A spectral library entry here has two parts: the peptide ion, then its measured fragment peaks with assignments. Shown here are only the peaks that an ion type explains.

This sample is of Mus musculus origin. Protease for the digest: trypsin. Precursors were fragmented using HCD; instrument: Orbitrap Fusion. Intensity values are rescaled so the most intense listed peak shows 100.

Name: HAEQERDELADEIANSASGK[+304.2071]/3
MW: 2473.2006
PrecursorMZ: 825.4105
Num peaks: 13
110.071 38 imm(H)
209.103 24 b2
451.321 34 y1
508.343 16 y2
595.376 61 y3
647.787 59 b11^2+
666.412 25 y4
712.310 100 b12^2+
753.443 22 y5
768.851 28 b13^2+
804.371 25 b14^2+
1294.569 21 b11
1423.609 16 b12
How sure: 0.99